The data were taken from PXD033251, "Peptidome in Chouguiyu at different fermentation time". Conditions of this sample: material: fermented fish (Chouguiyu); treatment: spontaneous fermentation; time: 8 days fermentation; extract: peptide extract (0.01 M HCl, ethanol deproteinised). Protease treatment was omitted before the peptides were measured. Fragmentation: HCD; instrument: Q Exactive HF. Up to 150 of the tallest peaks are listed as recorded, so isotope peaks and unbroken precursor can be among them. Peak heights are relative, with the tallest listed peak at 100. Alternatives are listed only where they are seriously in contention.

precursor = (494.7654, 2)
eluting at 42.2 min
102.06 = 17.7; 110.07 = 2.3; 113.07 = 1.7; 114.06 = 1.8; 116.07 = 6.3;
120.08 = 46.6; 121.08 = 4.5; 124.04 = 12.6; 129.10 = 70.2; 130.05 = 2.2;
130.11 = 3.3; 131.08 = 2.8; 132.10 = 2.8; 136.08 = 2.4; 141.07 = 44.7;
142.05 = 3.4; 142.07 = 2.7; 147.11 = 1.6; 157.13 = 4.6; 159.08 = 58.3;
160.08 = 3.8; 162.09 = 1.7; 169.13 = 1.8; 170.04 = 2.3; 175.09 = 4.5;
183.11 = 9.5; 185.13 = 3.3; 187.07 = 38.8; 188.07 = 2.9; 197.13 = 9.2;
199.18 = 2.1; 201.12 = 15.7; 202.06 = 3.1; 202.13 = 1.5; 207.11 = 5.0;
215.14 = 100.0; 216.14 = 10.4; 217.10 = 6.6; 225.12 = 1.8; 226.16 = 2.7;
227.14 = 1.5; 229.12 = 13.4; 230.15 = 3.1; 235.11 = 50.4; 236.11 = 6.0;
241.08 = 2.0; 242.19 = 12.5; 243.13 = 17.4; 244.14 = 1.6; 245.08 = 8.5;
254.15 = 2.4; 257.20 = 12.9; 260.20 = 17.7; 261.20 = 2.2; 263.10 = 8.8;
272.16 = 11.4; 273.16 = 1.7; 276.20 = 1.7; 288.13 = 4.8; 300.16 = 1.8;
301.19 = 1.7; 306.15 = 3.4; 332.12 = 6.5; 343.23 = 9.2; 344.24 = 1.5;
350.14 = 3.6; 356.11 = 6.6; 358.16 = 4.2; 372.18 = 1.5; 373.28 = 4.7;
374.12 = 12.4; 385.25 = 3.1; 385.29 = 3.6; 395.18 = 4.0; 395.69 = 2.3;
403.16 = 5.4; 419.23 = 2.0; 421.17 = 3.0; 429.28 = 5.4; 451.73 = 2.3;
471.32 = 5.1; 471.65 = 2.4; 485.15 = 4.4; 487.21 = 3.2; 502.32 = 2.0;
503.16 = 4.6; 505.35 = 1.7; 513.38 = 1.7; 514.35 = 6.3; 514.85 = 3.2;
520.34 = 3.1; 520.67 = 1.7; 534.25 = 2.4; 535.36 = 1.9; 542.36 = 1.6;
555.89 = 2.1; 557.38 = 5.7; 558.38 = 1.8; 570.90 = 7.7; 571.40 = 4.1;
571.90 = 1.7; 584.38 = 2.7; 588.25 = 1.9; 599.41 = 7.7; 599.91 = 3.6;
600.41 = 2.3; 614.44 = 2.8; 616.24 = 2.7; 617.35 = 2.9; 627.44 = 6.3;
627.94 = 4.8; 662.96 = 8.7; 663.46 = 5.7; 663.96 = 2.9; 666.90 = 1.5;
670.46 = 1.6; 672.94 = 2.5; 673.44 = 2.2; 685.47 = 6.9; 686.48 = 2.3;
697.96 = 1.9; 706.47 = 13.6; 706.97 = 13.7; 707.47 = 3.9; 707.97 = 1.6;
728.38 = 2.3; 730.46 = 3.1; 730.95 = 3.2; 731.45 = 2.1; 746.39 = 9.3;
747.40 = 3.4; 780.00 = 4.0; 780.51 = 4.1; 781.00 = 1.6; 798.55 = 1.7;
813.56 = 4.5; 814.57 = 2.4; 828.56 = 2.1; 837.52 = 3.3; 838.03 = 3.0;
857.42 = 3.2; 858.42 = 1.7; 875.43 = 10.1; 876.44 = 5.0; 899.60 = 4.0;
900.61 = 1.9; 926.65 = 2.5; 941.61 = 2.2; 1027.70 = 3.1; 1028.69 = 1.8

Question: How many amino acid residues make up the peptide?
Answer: Residue count: 8.

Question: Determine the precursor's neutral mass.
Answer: 987.516 Da; that is (m/z − 1.00728) times 2.

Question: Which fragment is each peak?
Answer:
  215.14 a2
  102.06 imm. E
  260.20 y2
  243.13 b2
  242.19 y2-H2O
  216.14 a2 iso1
  875.43 y7
  746.39 y6
  876.44 y7 iso1
  373.28 y3
  747.40 y6 iso1
  857.42 b7
  487.21 b4
  617.35 y5
  132.10 y1
  616.24 b5
  728.38 y6-H2O
  261.20 y2 iso1
  502.32 y4
  588.25 a5
  225.12 b2-H2O
  858.42 b7 iso1
  244.14 b2 iso1
  372.18 b3

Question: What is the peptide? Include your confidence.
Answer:
1. IEEDELKL	very strong, 99%